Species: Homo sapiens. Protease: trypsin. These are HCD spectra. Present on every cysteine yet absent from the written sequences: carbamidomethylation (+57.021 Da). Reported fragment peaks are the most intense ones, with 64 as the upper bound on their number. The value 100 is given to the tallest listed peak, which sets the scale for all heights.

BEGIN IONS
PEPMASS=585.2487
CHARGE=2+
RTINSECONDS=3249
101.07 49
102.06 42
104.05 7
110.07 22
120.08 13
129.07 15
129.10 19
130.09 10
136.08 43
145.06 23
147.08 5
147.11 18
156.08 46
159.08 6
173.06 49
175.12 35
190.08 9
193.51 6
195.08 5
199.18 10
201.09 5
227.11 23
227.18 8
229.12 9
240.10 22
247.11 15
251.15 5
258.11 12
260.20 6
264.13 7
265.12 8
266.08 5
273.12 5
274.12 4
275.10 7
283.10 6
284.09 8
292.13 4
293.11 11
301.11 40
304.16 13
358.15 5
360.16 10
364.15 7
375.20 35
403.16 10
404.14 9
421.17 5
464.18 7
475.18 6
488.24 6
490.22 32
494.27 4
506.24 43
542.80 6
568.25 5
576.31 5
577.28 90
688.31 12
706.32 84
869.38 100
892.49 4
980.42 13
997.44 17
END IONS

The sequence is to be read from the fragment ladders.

Precursor record: m/z 585.2487 | charge 2+ | neutral mass 1168.483 Da.

The y-ion series, read from the C-terminus, with a start of 19.018 (water plus a proton):
y1 175.12: +156.10 = R
y2 304.16: +129.04 = E
y3 375.20: +71.04 = A
y4 506.24: +131.04 = M
y5 577.28: +71.04 = A
y6 706.32: +129.04 = E
y7 869.38: +163.06 = Y
y8 997.44: +128.06 = Q
MH+ - last y ion: 172.05 = maybe D + G; order not shown

b series, read from the N-terminus, starting from a proton (1.007):
b 173.06: +172.05 = maybe D + G; order not shown
b 301.11: +128.05 = Q
b 464.18: +163.07 = Y

Result: [gap 172.05]QYEAMAER, incomplete where a mass is shown.

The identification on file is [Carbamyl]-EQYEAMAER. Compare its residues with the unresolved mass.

[Carbamyl]-E accounts for the 172.05 gap (calc. 172.048).
The peptide's calculated mass is 1168.482 Da.

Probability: 99%
Annotation: {"imm(Q)": 101.07, "imm(E)": 102.06, "imm(M)": 104.05, "imm(Y)": 136.08, "a1": 145.06, "b1": 173.06, "y1": 175.12, "int. EA": 201.09, "int. QY-CO": 264.13, "int. YE-CO": 265.12, "a2": 273.12, "int. YE-H2O": 275.10, "b2-H2O": 283.10, "b2-NH3": 284.09, "int. QY": 292.13, "int. YE": 293.11, "b2": 301.11, "y2": 304.16, "int. YEA": 364.15, "y3": 375.20, "int. EAMA": 403.16, "int. QYE": 421.17, "b3": 464.18, "y8-H2O++": 490.22, "y4": 506.24, "y5": 577.28, "y6-H2O": 688.31, "y6": 706.32, "y7": 869.38, "y8-NH3": 980.42, "y8": 997.44}